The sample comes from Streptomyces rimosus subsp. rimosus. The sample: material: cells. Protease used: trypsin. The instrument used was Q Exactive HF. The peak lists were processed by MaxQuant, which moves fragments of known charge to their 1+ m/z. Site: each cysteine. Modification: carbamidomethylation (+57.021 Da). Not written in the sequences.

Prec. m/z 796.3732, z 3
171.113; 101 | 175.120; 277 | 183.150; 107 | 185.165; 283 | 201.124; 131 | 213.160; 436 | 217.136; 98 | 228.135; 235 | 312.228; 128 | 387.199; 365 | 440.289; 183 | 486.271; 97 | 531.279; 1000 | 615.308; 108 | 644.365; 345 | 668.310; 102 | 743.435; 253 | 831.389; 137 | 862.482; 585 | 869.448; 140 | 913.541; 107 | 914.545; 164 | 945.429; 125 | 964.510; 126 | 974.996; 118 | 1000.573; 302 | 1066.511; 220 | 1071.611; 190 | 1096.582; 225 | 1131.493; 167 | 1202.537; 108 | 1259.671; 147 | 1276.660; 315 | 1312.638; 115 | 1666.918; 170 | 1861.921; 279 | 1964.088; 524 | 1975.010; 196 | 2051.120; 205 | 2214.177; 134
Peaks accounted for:
ion	m/z
y1	175.120
y3	387.199
y4	486.271
y5	615.308
b5-H2O	668.310
y7	831.389
y8	945.429
y10	1131.493
y11	1202.537
Putative peptide: ELQEWLSVEAAGENSEEVPDR
Est. probability: 0.90
Modified residues: none
Protein: DUF3140 domain-containing protein (SRIMR7_38495, A0ABY3ZE10)
Residues: 23-43
Organism: Streptomyces rimosus